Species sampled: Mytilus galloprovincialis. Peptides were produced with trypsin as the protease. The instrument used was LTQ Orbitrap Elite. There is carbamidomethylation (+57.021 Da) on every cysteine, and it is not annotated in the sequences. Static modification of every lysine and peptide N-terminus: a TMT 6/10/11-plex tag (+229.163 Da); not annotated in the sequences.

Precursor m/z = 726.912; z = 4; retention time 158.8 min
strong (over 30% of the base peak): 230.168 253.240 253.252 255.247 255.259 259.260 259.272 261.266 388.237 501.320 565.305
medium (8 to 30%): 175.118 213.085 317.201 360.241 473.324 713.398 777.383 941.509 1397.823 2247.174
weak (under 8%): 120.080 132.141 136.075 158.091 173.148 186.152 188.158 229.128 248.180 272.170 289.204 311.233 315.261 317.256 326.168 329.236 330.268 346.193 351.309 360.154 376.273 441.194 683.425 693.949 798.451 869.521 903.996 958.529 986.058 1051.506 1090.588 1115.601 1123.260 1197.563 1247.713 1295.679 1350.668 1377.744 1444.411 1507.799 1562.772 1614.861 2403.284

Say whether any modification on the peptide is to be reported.
The answer is no.

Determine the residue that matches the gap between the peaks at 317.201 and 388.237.
A gap of 71.036 fits alanine (A), residue mass 71.037.

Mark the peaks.
175.118: y(1), 565.305: y(5), 777.383: y(7), 1247.713: y(9), 1507.799: y(11), 317.201: b(1), 388.237: b(2), 501.320: b(3), 713.398: b(5), 941.509: b(7), 1397.823: b(9), 158.091: y(1)-NH3, 229.128: y(2)-NH3, 289.204: a(1), 360.241: a(2), 473.324: a(3), 326.168: internal LPD, 360.154: internal VME, 441.194: internal PDLD, 683.425: internal LKPD, 798.451: internal PDLDK, 120.080: imm F, 230.168: whole tag

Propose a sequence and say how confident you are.
SALPDLDKVMELKPDFTAAR
Reliability: 99%